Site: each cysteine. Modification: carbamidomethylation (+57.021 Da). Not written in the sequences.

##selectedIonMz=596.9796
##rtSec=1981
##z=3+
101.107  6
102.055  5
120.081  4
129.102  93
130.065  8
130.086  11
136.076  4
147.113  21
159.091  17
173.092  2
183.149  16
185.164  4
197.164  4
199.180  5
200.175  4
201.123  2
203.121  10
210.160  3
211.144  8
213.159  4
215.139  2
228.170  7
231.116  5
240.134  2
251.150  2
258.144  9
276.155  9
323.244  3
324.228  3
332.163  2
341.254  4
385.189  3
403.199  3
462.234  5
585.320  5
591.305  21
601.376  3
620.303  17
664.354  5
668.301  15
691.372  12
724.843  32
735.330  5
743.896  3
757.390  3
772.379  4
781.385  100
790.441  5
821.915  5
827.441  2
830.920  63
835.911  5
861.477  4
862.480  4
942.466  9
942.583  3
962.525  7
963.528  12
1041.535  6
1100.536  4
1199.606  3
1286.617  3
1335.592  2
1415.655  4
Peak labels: 147.113 [y1], 276.155 [y2], 462.234 [y3], 620.303 [y5], 735.330 [y6], 1335.592 [y10], 668.301 [y10++], 724.843 [y11++], 781.385 [y12++], 830.920 [y13++], 228.170 [b2], 341.254 [b3], 585.320 [b9++], 664.354 [b11++], 757.390 [b12++], 821.915 [b13++], 129.102 [y1-H2O], 130.086 [y1-NH3], 258.144 [y2-H2O], 772.379 [y12-H2O++], 210.160 [b2-H2O], 211.144 [b2-NH3], 323.244 [b3-H2O], 324.228 [b3-NH3], 101.107 [a1], 200.175 [a2], 591.305 [p-NH3+++], 185.164 [internal VI-CO], 213.159 [internal VI], 102.055 [immonium E], 159.091 [immonium W]
Top hit: KVIIWREEN[+0.9840]GTWEK
ID confidence: 99%
Modifications: deamidation on N9
Monoisotopic mass: 1787.9206 Da
Bonds covered: 9 of 13
Protein: Protein SEC13 homolog (SEC13, P55735)
Protein positions: 82-95
Species: Homo sapiens
Observed mass: 1787.917 Da
Stretches of unproven order: W5-E8, G10-T11

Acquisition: The sample was taken from Homo sapiens. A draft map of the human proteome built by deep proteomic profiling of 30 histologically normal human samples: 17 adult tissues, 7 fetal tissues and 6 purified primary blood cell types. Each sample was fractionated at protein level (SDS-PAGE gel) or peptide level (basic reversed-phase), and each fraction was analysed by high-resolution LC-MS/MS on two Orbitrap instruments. Sample details: clinical group: histologically normal; time: fetal; material: placenta; extract: SDS-PAGE gel protein fractionation; method: gel fractionation, LTQ Orbitrap Velos; fraction: 15. Enzymatic digestion was performed using trypsin. Acquired with HCD fragmentation.